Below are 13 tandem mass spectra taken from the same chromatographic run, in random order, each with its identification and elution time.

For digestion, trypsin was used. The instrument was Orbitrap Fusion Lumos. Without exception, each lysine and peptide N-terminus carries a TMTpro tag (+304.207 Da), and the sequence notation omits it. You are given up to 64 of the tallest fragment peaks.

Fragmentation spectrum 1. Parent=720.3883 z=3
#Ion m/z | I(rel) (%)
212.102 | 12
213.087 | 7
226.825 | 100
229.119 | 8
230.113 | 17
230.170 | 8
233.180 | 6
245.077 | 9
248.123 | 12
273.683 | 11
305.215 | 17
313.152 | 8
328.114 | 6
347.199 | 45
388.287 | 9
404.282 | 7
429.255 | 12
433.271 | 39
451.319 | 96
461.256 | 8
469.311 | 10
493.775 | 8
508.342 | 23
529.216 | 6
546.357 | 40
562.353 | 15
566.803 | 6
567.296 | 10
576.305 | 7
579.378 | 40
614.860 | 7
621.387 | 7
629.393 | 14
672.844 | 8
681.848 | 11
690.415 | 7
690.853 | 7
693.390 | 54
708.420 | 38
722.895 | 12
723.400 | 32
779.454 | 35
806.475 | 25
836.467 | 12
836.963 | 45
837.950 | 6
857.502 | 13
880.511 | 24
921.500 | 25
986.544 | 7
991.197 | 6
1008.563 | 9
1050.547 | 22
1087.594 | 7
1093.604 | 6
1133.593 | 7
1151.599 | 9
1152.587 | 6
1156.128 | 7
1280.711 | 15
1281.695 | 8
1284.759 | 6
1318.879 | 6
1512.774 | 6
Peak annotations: y1 451.319, b3 693.390, y2 579.378, b2 546.357, b1 433.271, y3 708.420, y4 779.454, b4 806.475, b5 921.500, y5 880.511, b6 1050.547, cleaved tag 305.215, internal TQ 230.113, y2-NH3 562.353, b3-CH4SO 629.393, b5-CH4SO 857.502, internal TQ-H2O 212.102, b7 1151.599, internal DE 245.077, y6 1008.563, internal LD 229.119, b7-H2O 1133.593, y3-H2O 690.415, b6-CH4SO 986.544, b7-CH4SO 1087.594
Proposed peptides:
#1 QLM[Oxidation]LDETQTAEQK, 0.99
tR = 55.4 min

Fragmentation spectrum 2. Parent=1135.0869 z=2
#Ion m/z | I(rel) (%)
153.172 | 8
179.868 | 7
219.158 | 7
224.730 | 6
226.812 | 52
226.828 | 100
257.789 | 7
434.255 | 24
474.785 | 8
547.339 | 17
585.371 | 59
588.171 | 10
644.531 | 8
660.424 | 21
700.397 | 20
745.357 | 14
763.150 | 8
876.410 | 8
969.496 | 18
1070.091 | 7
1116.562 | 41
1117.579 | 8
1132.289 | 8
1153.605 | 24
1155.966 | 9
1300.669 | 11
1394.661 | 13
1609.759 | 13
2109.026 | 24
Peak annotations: y5 585.371, y10 1116.562, b7 1153.605, b1 434.255, b3 660.424, y6 700.397, y9 969.496, b2 547.339, y14 1609.759, y12 1394.661, b8 1300.669
Proposed peptides:
#1 ELLSQYDFPGDDTPIVR, 0.99
tR = 82.1 min

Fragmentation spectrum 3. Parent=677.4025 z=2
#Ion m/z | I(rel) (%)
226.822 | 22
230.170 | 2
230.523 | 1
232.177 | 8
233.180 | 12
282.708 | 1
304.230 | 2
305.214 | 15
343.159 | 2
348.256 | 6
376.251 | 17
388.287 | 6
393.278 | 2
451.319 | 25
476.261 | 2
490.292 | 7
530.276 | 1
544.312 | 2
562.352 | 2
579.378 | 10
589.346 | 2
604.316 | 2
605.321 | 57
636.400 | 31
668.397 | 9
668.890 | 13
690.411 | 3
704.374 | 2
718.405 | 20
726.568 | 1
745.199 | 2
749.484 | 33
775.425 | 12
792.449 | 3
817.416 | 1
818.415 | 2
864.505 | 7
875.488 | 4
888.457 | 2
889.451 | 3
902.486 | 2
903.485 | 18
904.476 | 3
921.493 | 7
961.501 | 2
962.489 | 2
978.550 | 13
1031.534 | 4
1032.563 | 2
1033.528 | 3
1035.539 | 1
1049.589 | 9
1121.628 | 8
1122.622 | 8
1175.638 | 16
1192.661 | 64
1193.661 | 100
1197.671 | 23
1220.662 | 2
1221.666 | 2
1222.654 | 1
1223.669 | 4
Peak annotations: b3 605.321, y4 749.484, y3 636.400, y1 451.319, b4 718.405, b6 903.485, b1 376.251, cleaved tag 305.214, parent-NH3(2+) 668.890, y6 978.550, b5 775.425, y2 579.378, parent-H2O(2+) 668.397, b2 490.292, y5 864.505, a1 348.256, a6 875.488, a4 690.411, y2-NH3 562.352, internal NDL 343.159
Proposed peptides:
#1 ANDLGQK, 0.99
tR = 42.5 min

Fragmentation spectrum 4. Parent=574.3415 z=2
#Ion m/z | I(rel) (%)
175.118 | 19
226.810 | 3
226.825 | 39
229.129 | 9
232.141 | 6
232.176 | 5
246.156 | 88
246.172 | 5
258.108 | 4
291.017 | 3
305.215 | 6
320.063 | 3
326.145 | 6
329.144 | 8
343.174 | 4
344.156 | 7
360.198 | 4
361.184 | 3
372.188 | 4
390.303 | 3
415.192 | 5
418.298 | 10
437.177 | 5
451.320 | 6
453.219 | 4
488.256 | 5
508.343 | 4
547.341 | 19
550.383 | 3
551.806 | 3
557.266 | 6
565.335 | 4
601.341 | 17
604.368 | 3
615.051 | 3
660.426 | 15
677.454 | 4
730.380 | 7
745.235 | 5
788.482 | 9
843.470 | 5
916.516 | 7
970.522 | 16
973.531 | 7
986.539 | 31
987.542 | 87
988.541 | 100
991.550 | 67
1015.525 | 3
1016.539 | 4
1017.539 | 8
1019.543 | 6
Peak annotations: y1 175.118, b2 547.341, y5 601.341, b3 660.426, b1 418.298, b4 788.482, y6 730.380, y2 232.141, cleaved tag 305.215, y4 488.256, y3-NH3 343.174, parent-H2O(2+) 565.335, y3 360.198, a1 390.303
Proposed peptides:
#1 IELQQGR, 0.99
tR = 45.9 min

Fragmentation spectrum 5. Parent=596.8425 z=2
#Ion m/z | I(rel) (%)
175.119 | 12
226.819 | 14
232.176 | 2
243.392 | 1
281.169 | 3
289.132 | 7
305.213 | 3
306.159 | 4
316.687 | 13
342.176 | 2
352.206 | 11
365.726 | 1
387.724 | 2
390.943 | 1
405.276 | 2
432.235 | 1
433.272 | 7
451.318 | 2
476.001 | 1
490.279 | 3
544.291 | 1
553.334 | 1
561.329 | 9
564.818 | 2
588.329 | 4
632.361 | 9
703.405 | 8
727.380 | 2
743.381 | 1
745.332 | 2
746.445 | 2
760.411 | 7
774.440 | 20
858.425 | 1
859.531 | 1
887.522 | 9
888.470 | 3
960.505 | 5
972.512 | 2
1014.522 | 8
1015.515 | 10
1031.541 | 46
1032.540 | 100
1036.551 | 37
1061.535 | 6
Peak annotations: b5 774.440, y1 175.119, b3 632.361, b2 561.329, b6 887.522, b4 703.405, y7 760.411, b1 433.272, y2-NH3 289.132, parent-NH3(2+) 588.329, y2 306.159, y4 490.279, cleaved tag 305.213, a1 405.276, internal QAAA 342.176, a5 746.445, y7-NH3 743.381, y5-NH3 544.291, a6 859.531
Proposed peptides:
#1 QQAAAIMR, 0.99
tR = 42.4 min

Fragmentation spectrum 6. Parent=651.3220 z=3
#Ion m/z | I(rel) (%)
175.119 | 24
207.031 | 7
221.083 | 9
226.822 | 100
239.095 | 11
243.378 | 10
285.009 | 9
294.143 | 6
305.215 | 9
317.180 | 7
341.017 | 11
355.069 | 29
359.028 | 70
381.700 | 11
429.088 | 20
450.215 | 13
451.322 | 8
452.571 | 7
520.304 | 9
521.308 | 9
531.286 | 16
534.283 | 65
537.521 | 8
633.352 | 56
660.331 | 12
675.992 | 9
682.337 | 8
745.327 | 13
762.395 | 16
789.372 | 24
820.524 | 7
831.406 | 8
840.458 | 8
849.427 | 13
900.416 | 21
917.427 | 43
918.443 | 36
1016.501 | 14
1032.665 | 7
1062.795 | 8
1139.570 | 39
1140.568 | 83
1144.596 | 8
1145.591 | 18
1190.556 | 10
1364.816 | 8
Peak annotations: b2 534.283, b3 633.352, y7 917.427, b6-H2O 918.443, y6 789.372, y1 175.119, y4 531.286, b4 762.395, y8 1016.501, b5 849.427, y7-H2O(2+) 450.215, y5 660.331, y10 1190.556, cleaved tag 305.215, b5-H2O 831.406
Proposed peptides:
#1 NDVESSVQEENLER, 0.99
tR = 45.8 min

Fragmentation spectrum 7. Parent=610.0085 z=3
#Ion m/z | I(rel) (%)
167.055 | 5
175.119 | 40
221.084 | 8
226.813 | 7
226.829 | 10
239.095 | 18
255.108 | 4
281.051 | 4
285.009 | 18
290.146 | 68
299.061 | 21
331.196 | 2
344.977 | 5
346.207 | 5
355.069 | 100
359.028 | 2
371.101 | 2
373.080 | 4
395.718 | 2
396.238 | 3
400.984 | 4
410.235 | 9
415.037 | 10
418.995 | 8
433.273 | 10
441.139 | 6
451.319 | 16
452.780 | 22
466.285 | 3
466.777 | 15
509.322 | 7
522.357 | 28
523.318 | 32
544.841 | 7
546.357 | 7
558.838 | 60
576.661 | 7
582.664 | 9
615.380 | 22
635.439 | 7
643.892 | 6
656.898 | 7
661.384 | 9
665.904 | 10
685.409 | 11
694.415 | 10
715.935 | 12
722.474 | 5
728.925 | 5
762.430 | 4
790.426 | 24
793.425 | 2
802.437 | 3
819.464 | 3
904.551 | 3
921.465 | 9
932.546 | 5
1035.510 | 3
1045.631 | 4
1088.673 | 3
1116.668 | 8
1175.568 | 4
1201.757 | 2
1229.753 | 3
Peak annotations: y2 522.357, b4 790.426, y1 451.319, b1 433.273, b3 661.384, b5 921.465, b2 546.357, y3 635.439, y4 722.474, a4 762.430, b8-H2O 1175.568, b6 1035.510
Proposed peptides:
#1 QIDEMNASIAK, 0.99
tR = 60.2 min

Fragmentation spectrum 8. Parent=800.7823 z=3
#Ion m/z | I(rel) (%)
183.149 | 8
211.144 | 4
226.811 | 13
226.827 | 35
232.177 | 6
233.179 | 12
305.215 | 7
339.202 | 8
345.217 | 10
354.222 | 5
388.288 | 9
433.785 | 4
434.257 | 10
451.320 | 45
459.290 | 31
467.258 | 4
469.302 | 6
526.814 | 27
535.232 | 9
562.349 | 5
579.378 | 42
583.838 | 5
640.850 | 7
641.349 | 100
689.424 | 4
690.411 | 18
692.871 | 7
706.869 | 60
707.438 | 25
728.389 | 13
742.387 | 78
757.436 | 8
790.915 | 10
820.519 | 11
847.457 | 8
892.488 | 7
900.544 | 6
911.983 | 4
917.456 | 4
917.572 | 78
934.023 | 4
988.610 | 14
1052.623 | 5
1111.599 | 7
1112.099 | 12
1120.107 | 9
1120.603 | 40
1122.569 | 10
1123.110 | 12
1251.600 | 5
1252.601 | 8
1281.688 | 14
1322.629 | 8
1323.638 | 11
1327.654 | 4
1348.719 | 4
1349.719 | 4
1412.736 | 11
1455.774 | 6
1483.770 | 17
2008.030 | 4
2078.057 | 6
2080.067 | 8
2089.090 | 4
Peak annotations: b6(2+) 641.349, b8(2+) 742.387, y5 917.572, b7(2+) 706.869, y1 451.320, y2 579.378, y5(2+) 459.290, b4(2+) 526.814, y3 707.438, y3-NH3 690.411, b8 1483.770, b6 1281.688, y6 988.610, y4 820.519, b7 1412.736, b1 434.257, b9(2+) 790.915, b10(2+) 847.457, internal PLQ 339.202, internal PL-CO 183.149, cleaved tag 305.215, a8 1455.774, b3(2+) 469.302, y5-NH3 900.544, y2-NH3 562.349, b4 1052.623, b5(2+) 583.838, y3(2+) 354.222, y9 M+1 1349.719, b2(2+) 433.785, y9 1348.719, y3-H2O 689.424, internal PLQQ 467.258, internal PL 211.144
Proposed peptides:
#1 EKADNDMAPLQQK, 0.99
tR = 52.5 min

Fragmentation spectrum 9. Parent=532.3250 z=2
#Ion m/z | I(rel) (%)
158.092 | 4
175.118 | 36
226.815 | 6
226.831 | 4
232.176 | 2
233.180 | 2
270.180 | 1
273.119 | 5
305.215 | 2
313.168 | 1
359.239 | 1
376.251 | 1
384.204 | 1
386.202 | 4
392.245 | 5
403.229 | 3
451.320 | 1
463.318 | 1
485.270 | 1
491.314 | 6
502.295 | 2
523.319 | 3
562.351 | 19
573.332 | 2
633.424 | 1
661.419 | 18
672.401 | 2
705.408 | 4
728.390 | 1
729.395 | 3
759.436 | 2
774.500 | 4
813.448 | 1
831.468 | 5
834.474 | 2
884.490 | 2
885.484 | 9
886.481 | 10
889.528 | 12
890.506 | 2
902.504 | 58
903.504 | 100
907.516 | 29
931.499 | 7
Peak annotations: y1 175.118, b3 562.351, b4 661.419, b6 889.528, b2 491.314, y2-NH3 273.119, b1 392.245, y3-NH3 386.202, y1-NH3 158.092, b5 774.500, y3 403.229, parent-H2O(2+) 523.319, y4 502.295, y6 672.401, y5 573.332, cleaved tag 305.215, a4 633.424, y4-NH3 485.270, a2 463.318, internal VAV 270.180
Proposed peptides:
#1 SVAVLDR, 0.99
tR = 49.2 min

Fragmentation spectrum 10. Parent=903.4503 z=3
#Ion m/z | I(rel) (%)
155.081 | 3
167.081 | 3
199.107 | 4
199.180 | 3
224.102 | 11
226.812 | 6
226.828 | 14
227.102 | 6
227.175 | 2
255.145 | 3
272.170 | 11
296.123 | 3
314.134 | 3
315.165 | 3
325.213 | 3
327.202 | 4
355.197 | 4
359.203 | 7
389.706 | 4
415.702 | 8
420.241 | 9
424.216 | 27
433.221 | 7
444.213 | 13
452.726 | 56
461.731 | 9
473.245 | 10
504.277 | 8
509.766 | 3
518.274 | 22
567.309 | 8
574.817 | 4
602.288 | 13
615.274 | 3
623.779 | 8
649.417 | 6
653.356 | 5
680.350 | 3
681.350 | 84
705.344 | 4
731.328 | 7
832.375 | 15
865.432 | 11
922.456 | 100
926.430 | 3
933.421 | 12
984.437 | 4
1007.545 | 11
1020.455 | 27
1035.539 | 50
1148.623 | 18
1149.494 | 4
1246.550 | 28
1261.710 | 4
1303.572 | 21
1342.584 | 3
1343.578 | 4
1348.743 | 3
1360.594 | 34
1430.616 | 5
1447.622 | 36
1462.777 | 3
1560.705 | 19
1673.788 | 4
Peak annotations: b6 922.456, b3 681.350, b7 1035.539, y14 1447.622, y13 1360.594, y11 1246.550, y9 1020.455, y12 1303.572, y15 1560.705, b8 1148.623, y7 832.375, y5 602.288, y8 933.421, b5 865.432, y2 272.170, a7 1007.545, y4 473.245, b1 420.241, b2 567.309, y11(2+) 623.779, y6 731.328, y3 359.203, internal PE 227.102, a3 653.356, y16 1673.788, y10 1149.494, b9 1261.710, internal PSGI 355.197, y13-NH3 1343.578, internal PE-CO 199.107, internal PES 314.134, internal II-CO 199.180, internal GP 155.081, y2-NH3 255.145, internal LSGG 315.165, internal PES-H2O 296.123, y13-H2O 1342.584, b10 1348.743, b12 1462.777, internal II 227.175
Proposed peptides:
#1 DFNPSGIILSGGPESTTEENSPR, 0.99
tR = 74.6 min

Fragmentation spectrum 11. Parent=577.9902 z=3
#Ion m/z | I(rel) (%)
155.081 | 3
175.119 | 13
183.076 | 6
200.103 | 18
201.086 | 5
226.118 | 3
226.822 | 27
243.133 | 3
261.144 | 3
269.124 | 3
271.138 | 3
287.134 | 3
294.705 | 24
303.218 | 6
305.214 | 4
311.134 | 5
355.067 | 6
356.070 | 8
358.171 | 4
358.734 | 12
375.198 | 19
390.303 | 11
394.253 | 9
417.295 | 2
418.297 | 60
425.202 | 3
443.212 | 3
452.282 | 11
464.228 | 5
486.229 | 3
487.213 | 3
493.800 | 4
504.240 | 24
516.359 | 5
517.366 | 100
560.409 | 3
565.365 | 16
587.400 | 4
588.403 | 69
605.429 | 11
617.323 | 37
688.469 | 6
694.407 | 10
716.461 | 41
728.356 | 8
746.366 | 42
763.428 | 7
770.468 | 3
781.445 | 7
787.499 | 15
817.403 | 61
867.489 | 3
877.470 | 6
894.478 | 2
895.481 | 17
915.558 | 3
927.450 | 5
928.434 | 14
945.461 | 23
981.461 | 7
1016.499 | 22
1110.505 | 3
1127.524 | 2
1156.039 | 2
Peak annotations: b2 517.366, b3 588.403, y7 817.403, b1 418.297, y6 746.366, b4 716.461, y5 617.323, y4 504.240, y8 945.461, y9 1016.499, y3 375.198, internal AQ 200.103, b5 787.499, y8-NH3 928.434, y1 175.119, a1 390.303, y6-H2O 728.356, internal AE-H2O 183.076, a4 688.469, y8-H2O(2+) 464.228, y8-H2O 927.450, internal AE 201.086, cleaved tag 305.214, y3-NH3 358.171, internal AEIE 443.212, a3 560.409, y4-NH3 487.213, b6 915.558, b5-NH3 770.468, internal EI 243.133, y4-H2O 486.229, internal AQA 271.138, y2-NH3 287.134, y10-NH3 1127.524
Proposed peptides:
#1 IVAQAQAEIEAER, 0.99
tR = 68.8 min

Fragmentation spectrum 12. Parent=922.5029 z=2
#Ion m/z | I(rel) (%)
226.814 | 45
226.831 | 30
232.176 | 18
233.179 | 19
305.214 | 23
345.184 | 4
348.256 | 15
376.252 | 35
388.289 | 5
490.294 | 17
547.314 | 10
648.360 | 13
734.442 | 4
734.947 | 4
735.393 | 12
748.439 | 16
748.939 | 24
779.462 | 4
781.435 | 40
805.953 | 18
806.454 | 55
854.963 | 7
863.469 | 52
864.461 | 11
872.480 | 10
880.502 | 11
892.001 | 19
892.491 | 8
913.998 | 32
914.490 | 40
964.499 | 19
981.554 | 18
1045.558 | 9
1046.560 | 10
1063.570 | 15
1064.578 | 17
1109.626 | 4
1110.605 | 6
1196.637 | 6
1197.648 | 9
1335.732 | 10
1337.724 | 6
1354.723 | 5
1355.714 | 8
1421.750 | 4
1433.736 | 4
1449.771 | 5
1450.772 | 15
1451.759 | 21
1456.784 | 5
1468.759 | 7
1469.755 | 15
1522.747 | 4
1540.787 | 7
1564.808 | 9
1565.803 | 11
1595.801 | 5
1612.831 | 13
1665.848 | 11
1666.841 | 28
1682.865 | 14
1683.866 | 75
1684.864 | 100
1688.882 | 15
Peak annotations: b6 863.469, y4 781.435, b1 376.252, parent-NH3(2+) 913.998, b9(2+) M+1 748.939, cleaved tag 305.214, b7 964.499, b10(2+) 805.953, y6 981.554, b2 490.294, b8 M+1 1064.578, b9(2+) 748.439, a1 348.256, b8 1063.570, b4 648.360, b5 735.393, y5 880.502, b3 547.314, b8-NH3 1046.560, y8 M+1 1197.648, b8-H2O 1045.558, y10 M+1 1355.714, y11 1468.759, y8 1196.637, y10 1354.723, y7 1109.626
Proposed peptides:
#1 ANGTSQTVKDNT, 0.99
tR = 36.6 min

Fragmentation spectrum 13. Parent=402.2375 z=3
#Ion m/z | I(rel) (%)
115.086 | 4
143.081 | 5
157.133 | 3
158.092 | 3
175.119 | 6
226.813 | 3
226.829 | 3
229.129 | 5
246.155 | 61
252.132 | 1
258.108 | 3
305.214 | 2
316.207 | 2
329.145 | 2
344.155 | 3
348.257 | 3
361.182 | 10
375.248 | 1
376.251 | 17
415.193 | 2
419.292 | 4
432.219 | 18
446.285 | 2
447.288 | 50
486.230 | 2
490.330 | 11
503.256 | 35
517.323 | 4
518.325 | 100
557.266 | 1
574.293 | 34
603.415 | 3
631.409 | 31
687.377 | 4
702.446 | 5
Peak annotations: b3 518.325, y2 246.155, b2 447.288, y5 503.256, y6 574.293, b4 631.409, y4 432.219, b1 376.251, a3 490.330, y3 361.182, y1 175.119, internal AA 143.081, y2-NH3 229.129, b5 702.446, internal AA-CO 115.086, a2 419.292, y7 687.377, y1-NH3 158.092, y3-NH3 344.155, internal AAD 258.108, a1 348.257, a4 603.415, y4-NH3 415.193, internal AAAD 329.145, y5-NH3 486.230, cleaved tag 305.214, y6-NH3 557.266, y5(2+) 252.132
Proposed peptides:
#1 AAALAAADAR, 0.99
tR = 45.8 min